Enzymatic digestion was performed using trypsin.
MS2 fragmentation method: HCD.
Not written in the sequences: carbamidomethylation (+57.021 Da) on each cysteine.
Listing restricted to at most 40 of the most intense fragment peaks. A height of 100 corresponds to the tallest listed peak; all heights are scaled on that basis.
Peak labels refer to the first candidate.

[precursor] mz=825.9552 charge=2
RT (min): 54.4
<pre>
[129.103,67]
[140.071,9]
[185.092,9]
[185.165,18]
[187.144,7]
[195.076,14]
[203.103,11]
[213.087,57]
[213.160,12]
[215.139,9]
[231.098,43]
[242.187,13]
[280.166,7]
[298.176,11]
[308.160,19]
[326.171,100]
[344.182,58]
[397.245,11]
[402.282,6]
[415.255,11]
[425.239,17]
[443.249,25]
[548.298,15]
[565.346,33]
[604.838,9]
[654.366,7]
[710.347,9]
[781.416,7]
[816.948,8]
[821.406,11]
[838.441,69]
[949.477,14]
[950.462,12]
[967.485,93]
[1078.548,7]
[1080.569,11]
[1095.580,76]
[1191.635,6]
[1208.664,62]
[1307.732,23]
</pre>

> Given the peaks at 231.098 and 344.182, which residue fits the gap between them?
The distance between the peaks is 113.084, which fits the residue mass of leucine or isoleucine (L/I), 113.084.

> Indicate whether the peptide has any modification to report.
No modifications to list.

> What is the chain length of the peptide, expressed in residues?
Number of residues: 14.

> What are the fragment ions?
402.282 (y_3 +RVK), 565.346 (y_4 +Y), 781.416 (y_6 +SE), 838.441 (y_7 +G), 967.485 (y_8 +E), 1095.580 (y_9 +K), 548.298 (y_9 2+), 1208.664 (y_10 +L), 604.838 (y_10 2+), 1307.732 (y_11 +V), 654.366 (y_11 2+), 231.098 (b_2 +ET), 344.182 (b_3 +I), 443.249 (b_4 +V), 129.103 (y_1-H2O), 949.477 (y_8-H2O), 950.462 (y_8-NH3), 1078.548 (y_9-NH3), 1191.635 (y_10-NH3), 213.087 (b_2-H2O), 326.171 (b_3-H2O), 425.239 (b_4-H2O), 203.103 (a_2), 415.255 (a_4), 816.948 (precursor-H2O 2+), 185.165 (internal IV-CO), 187.144 (internal TI-CO), 213.160 (internal IV), 215.139 (internal TI), 242.187 (internal LK)

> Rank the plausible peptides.
ETIVLKEGSEYRVK, probability 99%

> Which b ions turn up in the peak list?
b2, b3 and b4.